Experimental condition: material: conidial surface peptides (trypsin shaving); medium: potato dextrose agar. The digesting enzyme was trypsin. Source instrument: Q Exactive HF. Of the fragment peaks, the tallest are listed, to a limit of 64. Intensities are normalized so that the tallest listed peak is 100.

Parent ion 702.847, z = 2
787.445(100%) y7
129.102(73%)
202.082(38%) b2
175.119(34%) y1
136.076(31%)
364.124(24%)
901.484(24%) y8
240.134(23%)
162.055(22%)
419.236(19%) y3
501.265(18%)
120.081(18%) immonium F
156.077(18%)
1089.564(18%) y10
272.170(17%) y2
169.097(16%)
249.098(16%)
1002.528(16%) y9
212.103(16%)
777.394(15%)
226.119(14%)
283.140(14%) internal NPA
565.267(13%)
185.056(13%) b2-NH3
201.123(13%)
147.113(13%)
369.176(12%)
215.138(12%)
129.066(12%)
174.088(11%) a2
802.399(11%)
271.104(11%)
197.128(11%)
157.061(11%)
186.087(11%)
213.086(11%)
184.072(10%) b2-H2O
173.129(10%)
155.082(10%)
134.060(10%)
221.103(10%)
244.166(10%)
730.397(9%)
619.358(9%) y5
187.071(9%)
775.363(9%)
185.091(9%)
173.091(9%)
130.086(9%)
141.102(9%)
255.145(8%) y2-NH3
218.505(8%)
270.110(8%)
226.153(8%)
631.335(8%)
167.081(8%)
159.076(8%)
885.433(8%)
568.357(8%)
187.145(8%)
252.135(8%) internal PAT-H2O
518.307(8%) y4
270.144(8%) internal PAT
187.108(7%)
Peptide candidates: {"NSNSTNPATVFPR": "99%"}
Modified residues: none
Chemical formula: C59H93N19O21
Calculated mass: 1403.6793 Da
Neutral mass: 1403.679 Da